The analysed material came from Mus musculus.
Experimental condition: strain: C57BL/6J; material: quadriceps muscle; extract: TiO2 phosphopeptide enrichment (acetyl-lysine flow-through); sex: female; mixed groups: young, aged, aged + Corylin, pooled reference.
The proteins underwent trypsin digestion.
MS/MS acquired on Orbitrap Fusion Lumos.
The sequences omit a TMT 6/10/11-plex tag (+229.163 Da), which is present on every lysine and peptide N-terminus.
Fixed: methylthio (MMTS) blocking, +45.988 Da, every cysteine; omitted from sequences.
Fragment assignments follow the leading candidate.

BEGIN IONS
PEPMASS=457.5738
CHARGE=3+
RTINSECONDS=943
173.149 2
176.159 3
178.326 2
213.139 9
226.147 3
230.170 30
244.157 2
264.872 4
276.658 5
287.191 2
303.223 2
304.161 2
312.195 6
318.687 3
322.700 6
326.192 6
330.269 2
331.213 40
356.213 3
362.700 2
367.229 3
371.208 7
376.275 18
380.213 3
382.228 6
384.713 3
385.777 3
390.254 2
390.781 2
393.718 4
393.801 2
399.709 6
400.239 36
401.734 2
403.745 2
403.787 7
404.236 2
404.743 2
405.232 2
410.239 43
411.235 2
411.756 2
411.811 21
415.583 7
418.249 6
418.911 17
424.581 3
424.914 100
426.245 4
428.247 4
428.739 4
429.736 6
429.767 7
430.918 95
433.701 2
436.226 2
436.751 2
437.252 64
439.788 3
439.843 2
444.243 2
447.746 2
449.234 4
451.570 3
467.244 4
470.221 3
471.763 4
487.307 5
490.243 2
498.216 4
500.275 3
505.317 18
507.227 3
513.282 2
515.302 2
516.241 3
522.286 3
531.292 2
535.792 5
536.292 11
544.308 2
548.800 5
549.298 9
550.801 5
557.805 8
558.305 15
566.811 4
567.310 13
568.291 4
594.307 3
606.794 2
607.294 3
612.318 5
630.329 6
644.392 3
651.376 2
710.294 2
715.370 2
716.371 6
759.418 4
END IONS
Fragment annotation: 230.17 cleaved tag; 244.16 y2-H2O(2+); 303.22 a1; 322.70 y3-NH3(2+); 331.21 b1; 376.28 y1; 380.21 y4-NH3(2+); 384.71 b5-H3PO4(2+); 400.24 b2-H3PO4; 424.91 precursor-H3PO4(3+); 428.25 y5-H2O(2+); 428.74 y5-NH3(2+); 433.70 b5(2+); 437.25 y5(2+); 449.23 b6-H3PO4(2+); 451.57 precursor-H2O(3+); 470.22 a2; 471.76 y6-H3PO4(2+); 487.31 y2-H2O; 498.22 b2; 505.32 y2; 612.32 b4-H3PO4; 644.39 y3-NH3; 710.29 b4; 759.42 y4-NH3
Peptide call: TS(ph)PDREK
Assignment confidence: probable, 95%
Explained intensity: 45% | Backbone bonds with an ion: 5 of 6 | Protein match: Arginine/serine-rich coiled-coil protein 2 (Rsrc2, S4R2L4) | Position in protein: 16-22 | Taxon: Mus musculus | Measured neutral mass: 1369.700 Da | Stretches of unproven order: P3-D4